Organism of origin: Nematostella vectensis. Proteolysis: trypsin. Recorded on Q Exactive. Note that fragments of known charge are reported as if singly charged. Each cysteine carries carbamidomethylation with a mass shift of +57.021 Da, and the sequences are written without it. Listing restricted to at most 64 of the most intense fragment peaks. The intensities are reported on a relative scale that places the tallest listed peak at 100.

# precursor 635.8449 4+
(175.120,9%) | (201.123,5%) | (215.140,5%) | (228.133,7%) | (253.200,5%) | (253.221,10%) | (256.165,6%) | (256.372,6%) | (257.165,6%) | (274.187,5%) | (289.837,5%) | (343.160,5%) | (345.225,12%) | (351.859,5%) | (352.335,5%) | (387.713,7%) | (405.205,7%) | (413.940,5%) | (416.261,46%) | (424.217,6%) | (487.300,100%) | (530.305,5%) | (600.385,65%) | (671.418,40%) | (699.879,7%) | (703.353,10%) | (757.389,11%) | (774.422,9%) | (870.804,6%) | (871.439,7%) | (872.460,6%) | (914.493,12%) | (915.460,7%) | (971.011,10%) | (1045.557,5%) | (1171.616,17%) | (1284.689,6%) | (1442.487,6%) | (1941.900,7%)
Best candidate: LSVGLEDTKDLINDLDQALAAAVR [0.99]
Calculated monoisotopic mass: 2539.3493 Da
Error: +0.5 ppm
Share of listed intensity explained: 74%
Source protein: cystathionine gamma-lyase (NEMVEDRAFT_v1g184363, A7S143)
Taxon: Nematostella vectensis
Observed mass: 2539.350 Da
Stretches of unproven order: L1-S2, V3-L11
Assignments: 175.120 [y1]; 274.187 [y2]; 345.225 [y3]; 416.261 [y4]; 487.300 [y5]; 600.385 [y6]; 671.418 [y7]; 914.493 [y9]; 201.123 [b2]; 1171.616 [b11]; 1284.689 [b12]; 699.879 [b13++]; 757.389 [b14++]; 871.439 [b16++]; 971.011 [b18++]; 257.165 [y2-NH3]; 228.133 [internal IN]; 256.165 [internal ALA]; 343.160 [internal IND]